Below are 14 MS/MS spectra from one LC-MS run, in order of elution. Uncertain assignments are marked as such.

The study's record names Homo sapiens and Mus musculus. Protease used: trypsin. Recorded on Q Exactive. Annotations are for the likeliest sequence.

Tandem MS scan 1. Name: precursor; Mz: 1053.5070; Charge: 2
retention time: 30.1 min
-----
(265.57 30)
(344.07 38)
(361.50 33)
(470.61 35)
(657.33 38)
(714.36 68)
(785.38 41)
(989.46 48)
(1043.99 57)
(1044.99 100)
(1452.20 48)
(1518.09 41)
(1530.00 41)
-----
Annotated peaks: 657.33 is y(7)+, 714.36 is y(8)+ +G, 785.38 is y(9)+ +A, 1043.99 is prec-H2O++
Possible sequences:
1. KTTQSGQMSGEGKAGPPGGSSR with an M+1 precursor, 55%
Observed mass: 2104.999 Da (M+1 peak)

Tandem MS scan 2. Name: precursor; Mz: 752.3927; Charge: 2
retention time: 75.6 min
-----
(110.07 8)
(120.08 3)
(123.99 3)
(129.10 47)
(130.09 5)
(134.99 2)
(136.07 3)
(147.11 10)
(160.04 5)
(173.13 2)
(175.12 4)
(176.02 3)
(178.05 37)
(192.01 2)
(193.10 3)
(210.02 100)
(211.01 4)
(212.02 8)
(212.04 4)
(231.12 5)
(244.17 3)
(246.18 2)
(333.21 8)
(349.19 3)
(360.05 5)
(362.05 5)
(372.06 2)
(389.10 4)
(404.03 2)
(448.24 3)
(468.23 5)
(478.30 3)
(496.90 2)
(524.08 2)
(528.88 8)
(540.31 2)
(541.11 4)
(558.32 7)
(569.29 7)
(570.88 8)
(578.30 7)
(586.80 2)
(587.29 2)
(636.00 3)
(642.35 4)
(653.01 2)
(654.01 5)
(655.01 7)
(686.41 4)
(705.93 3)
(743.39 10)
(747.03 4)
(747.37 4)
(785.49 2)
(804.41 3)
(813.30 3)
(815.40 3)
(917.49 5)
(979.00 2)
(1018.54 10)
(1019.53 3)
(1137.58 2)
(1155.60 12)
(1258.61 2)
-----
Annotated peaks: 147.11 is y(1)+ +K, 246.18 is y(2)+ +V, 333.21 is y(3)+ +S, 448.24 is y(4)+ +D, 804.41 is y(7)+ +N(+0.98)QI, 917.49 is y(8)+ +L, 1018.54 is y(9)+ +T, 1155.60 is y(10)+ +H, 578.30 is y(10)++, 642.35 is y(11)++ +K, 349.19 is b(3)+ +GYK, 587.29 is b(5)+ +HT, 815.40 is b(7)+ +LN(+0.98), 1258.61 is b(11)+, 129.10 is y(1)-H2O+, 130.09 is y(1)-NH3+, 1137.58 is y(10)-H2O+, 468.23 is b(4)-H2O+, 193.10 is a(2)+, 743.39 is prec-H2O++, 110.07 is Imm-H, 136.07 is Imm-Y
Possible sequences:
1. GYKHTLN(+0.98)QIDSVK, 95%
Error: -1.4 ppm; Protein match: Alpha-2-HS-glycoprotein (AHSG, P12763); Location: 55-67; Species: Bos taurus; Observed mass: 1502.771 Da

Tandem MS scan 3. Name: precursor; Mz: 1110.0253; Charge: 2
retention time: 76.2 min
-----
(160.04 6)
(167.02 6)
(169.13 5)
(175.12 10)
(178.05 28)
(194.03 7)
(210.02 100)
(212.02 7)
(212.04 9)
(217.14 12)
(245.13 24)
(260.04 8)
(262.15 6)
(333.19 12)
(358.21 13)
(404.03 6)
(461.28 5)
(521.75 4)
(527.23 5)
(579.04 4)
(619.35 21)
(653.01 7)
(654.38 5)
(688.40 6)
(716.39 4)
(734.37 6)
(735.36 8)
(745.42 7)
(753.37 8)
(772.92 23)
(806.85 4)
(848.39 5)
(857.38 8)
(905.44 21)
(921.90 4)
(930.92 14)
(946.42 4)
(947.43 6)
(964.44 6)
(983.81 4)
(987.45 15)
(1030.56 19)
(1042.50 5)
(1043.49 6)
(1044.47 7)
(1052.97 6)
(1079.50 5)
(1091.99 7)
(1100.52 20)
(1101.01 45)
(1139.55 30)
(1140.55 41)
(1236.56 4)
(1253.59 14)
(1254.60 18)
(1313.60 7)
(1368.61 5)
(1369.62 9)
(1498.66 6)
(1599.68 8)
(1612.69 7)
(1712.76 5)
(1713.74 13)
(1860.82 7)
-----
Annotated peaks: 175.12 is y(1)+ +R, 262.15 is y(2)+ +S, 333.19 is y(3)+ +A, 461.28 is y(4)+ +K, 619.35 is y(6)+ +SA, 734.37 is y(7)+ +D, 905.44 is y(9)+ +GN, 1042.50 is y(10)+ +H, 521.75 is y(10)++, 1139.55 is y(11)+ +P, 1253.59 is y(12)+ +N, 1368.61 is y(13)+ +D, 1612.69 is y(15)+ +N(+0.98)E, 806.85 is y(15)++, 1713.74 is y(16)+ +T, 857.38 is y(16)++, 1860.82 is y(17)+ +F, 930.92 is y(17)++, 987.45 is y(18)++ +L, 1052.97 is y(19)++ +M, 245.13 is b(2)+ +IM, 358.21 is b(3)+ +L, 1313.60 is b(11)+, 1599.68 is b(14)+ +GND, 1236.56 is y(12)-NH3+, 921.90 is y(17)-H2O++, 1044.47 is y(19)-NH3++, 947.43 is b(8)-H2O+, 217.14 is a(2)+, 1100.52 is prec-H2O++, 1101.01 is prec-NH3++, 1140.55 is y(11)+ 13C, 1254.60 is y(12)+ 13C, 1369.62 is y(13)+ 13C
Possible sequences:
1. IMLFTN(+0.98)EDNPHGNDSAKASR with an M+1 precursor, 80%
2. IMLFTNEDN(+0.98)PHGNDSAKASR with an M+1 precursor, 10%
Protein match: X-ray repair cross-complementing protein 6 (XRCC6, P12956); Location: 166-185; Species: Homo sapiens; Observed mass: 2218.036 Da (M+1 peak)

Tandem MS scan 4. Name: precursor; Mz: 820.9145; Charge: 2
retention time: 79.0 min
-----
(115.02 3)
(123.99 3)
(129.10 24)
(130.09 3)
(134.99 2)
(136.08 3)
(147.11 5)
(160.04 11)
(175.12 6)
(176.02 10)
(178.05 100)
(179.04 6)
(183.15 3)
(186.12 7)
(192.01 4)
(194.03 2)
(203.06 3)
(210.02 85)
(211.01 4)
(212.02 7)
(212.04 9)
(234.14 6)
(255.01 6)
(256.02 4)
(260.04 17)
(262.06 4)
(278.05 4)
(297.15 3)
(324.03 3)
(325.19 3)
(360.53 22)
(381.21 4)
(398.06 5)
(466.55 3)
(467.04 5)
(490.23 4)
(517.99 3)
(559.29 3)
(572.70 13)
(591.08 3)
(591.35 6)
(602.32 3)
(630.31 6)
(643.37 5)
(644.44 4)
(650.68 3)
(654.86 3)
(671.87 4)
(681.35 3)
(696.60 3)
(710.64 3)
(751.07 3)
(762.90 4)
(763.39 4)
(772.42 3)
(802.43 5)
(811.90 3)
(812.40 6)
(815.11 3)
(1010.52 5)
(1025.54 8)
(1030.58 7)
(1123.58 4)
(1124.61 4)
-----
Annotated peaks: 147.11 is y(1)+ +K, 234.14 is y(2)+ +S, 381.21 is y(3)+ +F, 591.35 is y(5)+ +PI, 1010.52 is y(8)+ +MC(+57.02)K, 654.86 is y(11)++ +GKL, 762.90 is y(13)++ +SE, 203.06 is b(2)+ +DS, 630.31 is b(6)+, 129.10 is y(1)-H2O+, 130.09 is y(1)-NH3+, 602.32 is a(6)+, 811.90 is prec-NH3++, 812.40 is prec-NH3++ 13C
Possible sequences:
1. DSEGKLMC(+57.02)KPIFSK with an M+1 precursor, 90%
Observed mass: 1639.814 Da (M+1 peak)

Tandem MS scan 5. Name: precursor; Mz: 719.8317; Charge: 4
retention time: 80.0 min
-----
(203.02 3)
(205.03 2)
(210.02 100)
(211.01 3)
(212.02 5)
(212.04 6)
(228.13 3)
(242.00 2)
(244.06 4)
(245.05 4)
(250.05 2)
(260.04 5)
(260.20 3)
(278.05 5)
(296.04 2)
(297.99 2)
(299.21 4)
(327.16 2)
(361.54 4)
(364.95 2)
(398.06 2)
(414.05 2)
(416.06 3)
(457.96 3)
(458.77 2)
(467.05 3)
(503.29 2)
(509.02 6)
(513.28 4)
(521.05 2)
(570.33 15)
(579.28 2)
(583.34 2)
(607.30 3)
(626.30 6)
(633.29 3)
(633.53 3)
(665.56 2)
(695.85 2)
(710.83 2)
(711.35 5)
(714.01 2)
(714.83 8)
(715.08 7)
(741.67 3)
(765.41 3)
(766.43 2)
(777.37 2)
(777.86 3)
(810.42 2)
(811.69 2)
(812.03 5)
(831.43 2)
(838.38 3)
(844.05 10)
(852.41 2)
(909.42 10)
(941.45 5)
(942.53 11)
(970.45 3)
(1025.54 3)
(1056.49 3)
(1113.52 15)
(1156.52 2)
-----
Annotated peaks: 626.30 is y(5)+, 810.42 is y(7)+ +AI, 970.45 is y(8)+ +C(+57.02), 1156.52 is y(9)+ +W, 811.69 is y(20)+++, 844.05 is y(21)+++ +P, 633.29 is y(21)++++, 327.16 is b(3)-H2O+, 714.83 is prec-H2O++++, 715.08 is prec-NH3++++, 633.53 is y(21)++++ 13C, 812.03 is y(20)+++ 13C
Possible sequences:
1. ESKPPDSSKDEC(+57.02)MVKWC(+57.02)AIGHQER with an M+2 precursor, 90%
Protein match: Serotransferrin (TF, Q29443); Location: 351-374; Species: Bos taurus; Observed mass: 2875.298 Da (M+2 peak)

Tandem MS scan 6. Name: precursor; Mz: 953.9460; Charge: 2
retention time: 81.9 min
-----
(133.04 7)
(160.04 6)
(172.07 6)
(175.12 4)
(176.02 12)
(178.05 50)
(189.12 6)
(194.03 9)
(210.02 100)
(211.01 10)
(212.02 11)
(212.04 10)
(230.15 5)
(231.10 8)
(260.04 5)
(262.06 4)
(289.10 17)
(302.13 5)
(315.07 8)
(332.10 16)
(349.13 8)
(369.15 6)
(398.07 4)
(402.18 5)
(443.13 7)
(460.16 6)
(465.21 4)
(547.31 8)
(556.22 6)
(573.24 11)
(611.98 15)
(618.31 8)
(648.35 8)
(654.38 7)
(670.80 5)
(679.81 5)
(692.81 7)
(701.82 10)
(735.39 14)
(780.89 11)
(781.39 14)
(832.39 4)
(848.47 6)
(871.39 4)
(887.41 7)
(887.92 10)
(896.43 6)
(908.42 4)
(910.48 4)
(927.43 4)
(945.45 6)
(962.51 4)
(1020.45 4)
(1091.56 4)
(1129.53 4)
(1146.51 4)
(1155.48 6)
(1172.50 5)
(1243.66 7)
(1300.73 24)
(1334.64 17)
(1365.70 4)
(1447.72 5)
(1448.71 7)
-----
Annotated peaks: 189.12 is y(2)+ +AV, 547.31 is y(5)+ +KTE, 648.35 is y(6)+ +T, 735.39 is y(7)+ +S, 848.47 is y(8)+ +L, 962.51 is y(9)+ +N, 1091.56 is y(10)+ +E, 1334.64 is y(12)+ +NE, 1447.72 is y(13)+ +L, 172.07 is b(2)+ +GN, 332.10 is b(3)+ +C(+57.02), 460.16 is b(4)+ +Q, 573.24 is b(5)+ +L, 1172.50 is b(10)+, 315.07 is b(3)-NH3+, 443.13 is b(4)-NH3+, 556.22 is b(5)-NH3+, 1155.48 is b(10)-NH3+, 302.13 is internal TEA, 402.18 is internal C(+57.02)QL, 133.04 is Imm-C(cam), 1448.71 is y(13)+ 13C
Possible sequences:
1. GNC(+57.02)QLNEENLSTKTEAV, 99%
Error: +1.9 ppm; Protein match: Splicing regulatory glutamine/lysine-rich protein 1 (SREK1, Q8WXA9); Location: 492-508; Species: Homo sapiens; Observed mass: 1905.877 Da

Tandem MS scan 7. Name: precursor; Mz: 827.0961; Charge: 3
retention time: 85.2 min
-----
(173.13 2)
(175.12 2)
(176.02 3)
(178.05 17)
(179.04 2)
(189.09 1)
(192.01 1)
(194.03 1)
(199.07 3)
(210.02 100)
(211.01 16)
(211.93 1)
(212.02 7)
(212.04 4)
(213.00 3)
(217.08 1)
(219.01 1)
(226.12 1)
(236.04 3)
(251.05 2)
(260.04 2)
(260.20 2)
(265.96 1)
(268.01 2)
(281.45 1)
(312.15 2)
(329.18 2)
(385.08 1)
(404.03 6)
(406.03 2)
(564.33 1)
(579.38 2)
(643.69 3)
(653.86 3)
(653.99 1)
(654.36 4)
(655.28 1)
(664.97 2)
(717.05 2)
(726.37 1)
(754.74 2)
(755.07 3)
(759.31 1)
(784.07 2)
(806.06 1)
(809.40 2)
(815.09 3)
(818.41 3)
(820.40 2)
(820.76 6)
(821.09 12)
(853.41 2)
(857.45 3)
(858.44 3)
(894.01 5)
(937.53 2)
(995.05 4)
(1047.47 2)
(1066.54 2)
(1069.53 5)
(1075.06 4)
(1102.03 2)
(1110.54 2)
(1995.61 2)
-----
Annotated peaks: 260.20 is y(2)+ +LK, 894.01 is y(15)++, 937.53 is y(16)++ +S, 995.05 is y(17)++ +D, 1075.06 is y(18)++ +C(+57.02), 717.05 is y(18)+++, 754.74 is y(19)+++ +L, 217.08 is b(2)+ +ES, 1066.54 is y(18)-NH3++, 199.07 is b(2)-H2O+, 312.15 is b(3)-H2O+, 189.09 is a(2)+, 820.76 is prec-H2O+++, 821.09 is prec-NH3+++, 755.07 is y(19)+++ 13C
Possible sequences:
1. ESLC(+57.02)DSPHQNLSRPLLENKLK with an M+1 precursor, 90%
Observed mass: 2478.266 Da (M+1 peak)

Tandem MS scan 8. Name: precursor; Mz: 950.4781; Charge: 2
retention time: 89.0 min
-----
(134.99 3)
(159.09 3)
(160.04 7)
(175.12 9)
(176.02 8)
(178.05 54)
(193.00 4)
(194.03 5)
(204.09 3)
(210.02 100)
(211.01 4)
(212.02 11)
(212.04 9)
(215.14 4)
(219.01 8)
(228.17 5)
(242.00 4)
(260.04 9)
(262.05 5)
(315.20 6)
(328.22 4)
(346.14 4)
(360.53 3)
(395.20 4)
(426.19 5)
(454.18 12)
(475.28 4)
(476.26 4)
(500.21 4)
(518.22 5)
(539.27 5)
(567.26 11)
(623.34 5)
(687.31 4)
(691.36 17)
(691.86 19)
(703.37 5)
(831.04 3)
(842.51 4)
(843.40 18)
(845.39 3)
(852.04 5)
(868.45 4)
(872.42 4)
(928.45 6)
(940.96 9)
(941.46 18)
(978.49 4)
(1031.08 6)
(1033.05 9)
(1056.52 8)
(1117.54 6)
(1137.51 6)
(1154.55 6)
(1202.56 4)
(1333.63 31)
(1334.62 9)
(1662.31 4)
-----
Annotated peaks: 175.12 is y(1)+ +R, 395.20 is y(3)+ +YG, 843.40 is y(6)+ +YRE, 1154.55 is y(9)+ +PVD, 691.36 is y(11)++ +VK, 518.22 is b(5)+, 1056.52 is b(10)+, 1137.51 is y(9)-NH3+, 500.21 is b(5)-H2O+, 1202.56 is b(11)-NH3+, 940.96 is prec-H2O++, 941.46 is prec-NH3++
Possible sequences:
1. ATVMDVKPVDYREYGR with an M+1 precursor, 80%
Observed mass: 1898.942 Da (M+1 peak)

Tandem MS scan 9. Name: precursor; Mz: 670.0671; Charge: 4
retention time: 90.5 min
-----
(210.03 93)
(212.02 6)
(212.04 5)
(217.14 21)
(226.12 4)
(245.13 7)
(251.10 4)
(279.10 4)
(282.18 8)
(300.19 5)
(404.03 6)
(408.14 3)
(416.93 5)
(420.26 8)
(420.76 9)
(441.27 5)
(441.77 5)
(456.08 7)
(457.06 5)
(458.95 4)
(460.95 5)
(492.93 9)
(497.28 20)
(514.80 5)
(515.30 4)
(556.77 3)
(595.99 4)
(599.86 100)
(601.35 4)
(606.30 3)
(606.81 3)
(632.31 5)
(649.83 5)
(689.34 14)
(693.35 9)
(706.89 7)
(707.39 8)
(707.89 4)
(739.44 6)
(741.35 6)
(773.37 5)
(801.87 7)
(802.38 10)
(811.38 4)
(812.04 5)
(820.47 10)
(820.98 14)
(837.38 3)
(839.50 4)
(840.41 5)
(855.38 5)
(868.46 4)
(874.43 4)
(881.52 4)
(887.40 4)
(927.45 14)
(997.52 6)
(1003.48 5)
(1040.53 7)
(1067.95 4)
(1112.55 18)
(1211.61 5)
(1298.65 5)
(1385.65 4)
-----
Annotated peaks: 739.44 is y(6)+, 868.46 is y(7)+ +E, 997.52 is y(8)+ +E, 1112.55 is y(9)+ +D, 556.77 is y(9)++, 1211.61 is y(10)+ +V, 606.30 is y(10)++, 1298.65 is y(11)+ +S, 649.83 is y(11)++, 693.35 is y(12)++ +S, 773.37 is y(13)++ +C(+57.02), 801.87 is y(14)++ +G, 837.38 is y(15)++ +A, 811.38 is y(22)+++, 245.13 is b(2)+ +LM, 874.43 is b(8)+, 1003.48 is b(9)+ +E, 217.14 is a(2)+, 606.81 is y(10)++ 13C, 802.38 is y(14)++ 13C
Possible sequences:
1. LMGIKSEDEAGC(+57.02)SSVDEESYKTLK with an M+1 precursor, 99%
Observed mass: 2676.239 Da (M+1 peak)

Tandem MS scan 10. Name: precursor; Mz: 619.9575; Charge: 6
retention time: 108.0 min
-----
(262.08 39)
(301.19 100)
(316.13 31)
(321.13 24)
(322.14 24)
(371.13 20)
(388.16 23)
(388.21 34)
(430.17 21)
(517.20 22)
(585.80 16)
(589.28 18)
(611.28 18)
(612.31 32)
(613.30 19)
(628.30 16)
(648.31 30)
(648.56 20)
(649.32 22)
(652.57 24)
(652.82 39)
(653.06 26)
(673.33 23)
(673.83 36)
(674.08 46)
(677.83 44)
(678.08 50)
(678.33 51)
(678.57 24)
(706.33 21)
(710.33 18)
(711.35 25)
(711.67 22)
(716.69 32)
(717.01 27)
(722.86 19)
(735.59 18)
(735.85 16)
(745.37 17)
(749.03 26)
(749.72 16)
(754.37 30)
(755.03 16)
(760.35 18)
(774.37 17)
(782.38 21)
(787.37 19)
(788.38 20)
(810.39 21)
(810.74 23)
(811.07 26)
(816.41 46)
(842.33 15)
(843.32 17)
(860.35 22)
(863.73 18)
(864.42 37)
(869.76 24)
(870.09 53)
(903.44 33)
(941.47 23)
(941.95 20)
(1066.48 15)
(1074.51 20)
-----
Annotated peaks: 301.19 is y(3)+ +PGK, 388.21 is y(4)+ +S, 612.31 is y(6)+ +SH, 585.80 is y(11)++, 722.86 is y(13)++ +HH, 941.47 is y(17)++, 1074.51 is y(19)++ +HE, 716.69 is y(19)+++, 754.37 is y(20)+++ +L, 816.41 is y(22)+++ +SV, 869.76 is y(23)+++ +C(+57.02), 903.44 is y(24)+++ +T, 388.16 is b(3)+ +SNW, 517.20 is b(4)+ +E, 860.35 is b(8)+, 371.13 is b(3)-NH3+, 842.33 is b(8)-H2O+, 843.32 is b(8)-NH3+, 430.17 is internal NWE, 870.09 is y(23)+++ 13C
Possible sequences:
1. SNWEAGNTFTC(+57.02)SVLHEGLH(+15.99)NHHTEKSLSHSPGK, 10%
2. SNWEAGNTFTC(+57.02)SVLHEGLHNHHTEKSLSH(+15.99)SPGK, 10%
3. SNWEAGNTFTC(+57.02)SVLHEGLHNH(+15.99)HTEKSLSHSPGK, 10%
4. SNWEAGNTFTC(+57.02)SVLHEGLHNHH(+15.99)TEKSLSHSPGK, 10%
Observed mass: 3713.701 Da

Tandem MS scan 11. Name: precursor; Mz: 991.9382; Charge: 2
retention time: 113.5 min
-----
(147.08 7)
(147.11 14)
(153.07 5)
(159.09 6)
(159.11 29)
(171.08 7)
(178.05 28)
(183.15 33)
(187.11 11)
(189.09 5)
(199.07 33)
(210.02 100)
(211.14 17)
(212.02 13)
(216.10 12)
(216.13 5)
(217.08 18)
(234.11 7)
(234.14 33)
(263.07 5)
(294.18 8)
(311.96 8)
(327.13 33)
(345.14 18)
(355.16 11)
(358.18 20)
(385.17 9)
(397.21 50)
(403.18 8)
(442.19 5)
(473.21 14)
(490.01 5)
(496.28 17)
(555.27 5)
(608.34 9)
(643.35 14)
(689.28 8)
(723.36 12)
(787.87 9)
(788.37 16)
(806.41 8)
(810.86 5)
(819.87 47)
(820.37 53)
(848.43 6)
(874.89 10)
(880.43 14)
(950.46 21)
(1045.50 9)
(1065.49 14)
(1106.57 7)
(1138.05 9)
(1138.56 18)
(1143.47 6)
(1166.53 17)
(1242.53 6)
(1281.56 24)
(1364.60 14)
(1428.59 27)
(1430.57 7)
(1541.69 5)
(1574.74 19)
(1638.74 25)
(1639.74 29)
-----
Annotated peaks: 147.11 is y(1)+ +K, 234.14 is y(2)+ +S, 397.21 is y(3)+ +Y, 496.28 is y(4)+ +V, 643.35 is y(5)+ +F, 806.41 is y(6)+ +Y, 950.46 is y(8)+ +GS, 1065.49 is y(9)+ +D, 1166.53 is y(10)+ +T, 1281.56 is y(11)+ +D, 1428.59 is y(12)+ +M(+15.99), 1541.69 is y(13)+ +I, 1638.74 is y(14)+ +P, 819.87 is y(14)++, 217.08 is b(2)+ +N(+0.98)T, 345.14 is b(3)+ +Q, 442.19 is b(4)+ +P, 555.27 is b(5)+ +I, 216.13 is y(2)-H2O+, 1364.60 is y(12)-CH4SO+, 1574.74 is y(14)-CH4SO+, 787.87 is y(14)-CH4SO++, 810.86 is y(14)-H2O++, 874.89 is y(15)-H2O++, 199.07 is b(2)-H2O+, 327.13 is b(3)-H2O+, 189.09 is a(2)+, 183.15 is internal PI-CO, 211.14 is internal PI, 263.07 is internal M(+15.99)D, 358.18 is internal PIM(+15.99), 473.21 is internal PIM(+15.99)D, 689.28 is internal PIM(+15.99)DTD, 788.37 is y(14)-CH4SO++ 13C, 820.37 is y(14)++ 13C, 1639.74 is y(14)+ 13C
Possible sequences:
1. N(+0.98)TQPIM(+15.99)DTDGSYFVYSK, 95%
Error: +0.2 ppm; Observed mass: 1981.862 Da

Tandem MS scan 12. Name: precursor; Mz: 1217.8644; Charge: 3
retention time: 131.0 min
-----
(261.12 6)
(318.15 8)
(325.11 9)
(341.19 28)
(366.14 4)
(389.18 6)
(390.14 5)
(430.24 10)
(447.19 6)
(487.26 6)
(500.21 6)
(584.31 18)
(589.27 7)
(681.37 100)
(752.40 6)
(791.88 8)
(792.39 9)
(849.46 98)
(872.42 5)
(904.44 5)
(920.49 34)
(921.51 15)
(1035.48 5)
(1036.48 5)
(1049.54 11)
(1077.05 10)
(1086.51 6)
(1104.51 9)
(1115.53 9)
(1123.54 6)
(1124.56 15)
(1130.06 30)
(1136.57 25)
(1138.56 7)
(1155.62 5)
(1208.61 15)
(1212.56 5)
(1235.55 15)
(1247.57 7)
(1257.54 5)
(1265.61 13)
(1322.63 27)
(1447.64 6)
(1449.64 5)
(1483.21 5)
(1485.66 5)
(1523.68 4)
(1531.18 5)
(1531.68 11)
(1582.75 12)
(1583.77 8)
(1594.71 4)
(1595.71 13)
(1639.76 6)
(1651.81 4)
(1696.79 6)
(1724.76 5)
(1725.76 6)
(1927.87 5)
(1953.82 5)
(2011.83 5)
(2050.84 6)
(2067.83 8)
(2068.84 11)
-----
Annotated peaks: 430.24 is y(4)+, 487.26 is y(5)+ +G, 584.31 is y(6)+ +P, 681.37 is y(7)+ +P, 341.19 is y(7)++, 752.40 is y(8)+ +A, 849.46 is y(9)+ +P, 920.49 is y(10)+ +A, 1049.54 is y(11)+ +E, 1136.57 is y(12)+ +S, 1265.61 is y(13)+ +E, 1322.63 is y(14)+ +G, 1582.75 is y(16)+ +PY, 791.88 is y(16)++, 1639.76 is y(17)+ +G, 1696.79 is y(18)+ +G, 1531.18 is y(29)++, 589.27 is b(6)+, 1104.51 is b(10)+, 1235.55 is b(11)+ +M, 1447.64 is b(13)+ +PD, 1594.71 is b(14)+ +F, 2067.83 is b(19)+, 500.21 is b(5)-H2O+, 1086.51 is b(10)-H2O+, 261.12 is internal PY, 318.15 is internal PYG, 389.18 is internal APYG, 447.19 is internal PYGE, 792.39 is y(16)++ 13C, 1531.68 is y(29)++ 13C, 1595.71 is b(14)+ 13C, 2068.84 is b(19)+ 13C
Possible sequences:
1. EAPYGAPRFDMPDFEDDGGPYGESEAPAPPGPGTR with an M+2 precursor, 99%
Protein match: Latent-transforming growth factor beta-binding protein 4 (LTBP4, Q8N2S1); Location: 1463-1497; Species: Homo sapiens; Observed mass: 3650.571 Da (M+2 peak)

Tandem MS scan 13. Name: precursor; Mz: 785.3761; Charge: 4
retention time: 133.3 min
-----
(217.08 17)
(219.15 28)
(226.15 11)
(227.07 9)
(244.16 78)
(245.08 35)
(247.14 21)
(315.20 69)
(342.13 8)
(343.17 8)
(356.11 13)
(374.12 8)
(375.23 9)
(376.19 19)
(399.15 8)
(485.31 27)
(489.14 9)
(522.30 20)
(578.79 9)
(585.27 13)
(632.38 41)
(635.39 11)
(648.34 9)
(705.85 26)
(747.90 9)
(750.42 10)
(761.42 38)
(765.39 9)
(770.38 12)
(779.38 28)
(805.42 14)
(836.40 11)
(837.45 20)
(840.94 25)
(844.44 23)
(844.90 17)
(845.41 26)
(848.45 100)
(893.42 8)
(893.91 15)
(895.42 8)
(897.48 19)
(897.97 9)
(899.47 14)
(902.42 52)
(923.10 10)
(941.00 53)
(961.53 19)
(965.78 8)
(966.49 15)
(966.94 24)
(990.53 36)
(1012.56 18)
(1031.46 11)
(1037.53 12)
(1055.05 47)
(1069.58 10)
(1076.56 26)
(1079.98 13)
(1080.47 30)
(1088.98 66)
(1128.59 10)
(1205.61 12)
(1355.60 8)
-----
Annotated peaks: 244.16 is y(2)+ +PK, 315.20 is y(3)+ +A, 485.31 is y(5)+ +GI, 632.38 is y(6)+ +F, 761.42 is y(7)+ +E, 848.45 is y(8)+ +S, 961.53 is y(9)+ +L, 1076.56 is y(10)+ +D, 1205.61 is y(11)+ +E, 585.27 is b(5)+, 899.47 is b(8)+ +KSV, 1012.56 is b(9)+ +L, 1069.58 is b(10)+ +G, 648.34 is b(12)++ +PE, 705.85 is b(13)++ +D, 779.38 is b(14)++ +F, 844.90 is b(15)++ +M, 902.42 is b(16)++ +D, 966.94 is b(17)++ +E, 1031.46 is b(18)++ +E, 1088.98 is b(19)++ +D, 1355.60 is b(24)++, 226.15 is y(2)-H2O+, 770.38 is b(14)-H2O++, 893.42 is b(16)-H2O++, 893.91 is b(16)-NH3++, 1079.98 is b(19)-H2O++, 1080.47 is b(19)-NH3++, 217.08 is internal SE, 227.07 is internal ED-H2O, 245.08 is internal ED, 342.13 is internal PED, 343.17 is internal RAD, 356.11 is internal DEE-H2O, 374.12 is internal DEE, 399.15 is internal GPED, 489.14 is internal DEED
Possible sequences:
1. QNRADKSVLGPEDFMDEEDLSEFGIAPK with an M+1 precursor, 99%
Protein match: G patch domain-containing protein 1 (GPATCH1, Q9BRR8); Location: 81-108; Species: Homo sapiens; Observed mass: 3137.475 Da (M+1 peak)

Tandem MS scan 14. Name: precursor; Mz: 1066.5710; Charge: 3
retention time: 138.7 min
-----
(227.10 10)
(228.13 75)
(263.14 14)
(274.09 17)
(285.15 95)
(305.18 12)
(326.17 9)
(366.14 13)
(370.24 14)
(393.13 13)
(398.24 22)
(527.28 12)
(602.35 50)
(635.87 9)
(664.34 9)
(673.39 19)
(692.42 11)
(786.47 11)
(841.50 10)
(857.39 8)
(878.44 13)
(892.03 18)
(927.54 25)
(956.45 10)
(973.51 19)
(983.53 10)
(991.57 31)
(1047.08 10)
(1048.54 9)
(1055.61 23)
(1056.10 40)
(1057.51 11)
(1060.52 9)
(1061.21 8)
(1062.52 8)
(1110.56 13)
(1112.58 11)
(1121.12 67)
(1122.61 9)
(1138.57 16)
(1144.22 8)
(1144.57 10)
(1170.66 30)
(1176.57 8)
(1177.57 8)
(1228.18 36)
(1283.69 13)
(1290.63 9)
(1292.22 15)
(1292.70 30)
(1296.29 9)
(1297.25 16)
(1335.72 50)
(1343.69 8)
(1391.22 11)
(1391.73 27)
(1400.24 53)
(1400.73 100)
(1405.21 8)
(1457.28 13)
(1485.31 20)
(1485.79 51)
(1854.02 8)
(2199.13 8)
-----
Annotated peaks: 305.18 is y(3)+ +SAK, 602.35 is y(6)+ +PTV, 673.39 is y(7)+ +A, 786.47 is y(8)+ +L, 635.87 is y(13)++, 692.42 is y(14)++ +L, 841.50 is y(17)++ +NAI, 892.03 is y(18)++ +T, 927.54 is y(19)++ +A, 991.57 is y(20)++ +Q, 1055.61 is y(21)++ +Q, 1121.12 is y(22)++ +M, 1170.66 is y(23)++ +V, 1228.18 is y(24)++ +D, 1292.22 is y(25)++ +Q, 1335.72 is y(26)++ +S, 1400.24 is y(27)++ +E, 1485.31 is y(29)++ +GI, 228.13 is b(2)+ +NL, 285.15 is b(3)+ +G, 398.24 is b(4)+ +I, 527.28 is b(5)+ +E, 857.39 is b(8)+ +SQD, 956.45 is b(9)+ +V, 1047.08 is y(21)-NH3++, 1283.69 is y(25)-NH3++, 1391.22 is y(27)-H2O++, 1391.73 is y(27)-NH3++, 370.24 is a(4)+, 1056.10 is y(21)++ 13C, 1400.73 is y(27)++ 13C
Possible sequences:
1. NLGIESQDVMQQATNAILRGGTILAPTVSAK with an M+1 precursor, 99%
Protein match: Probable ATP-dependent RNA helicase DDX46 (DDX46, Q7L014); Location: 864-894; Species: Homo sapiens; Observed mass: 3196.691 Da (M+1 peak)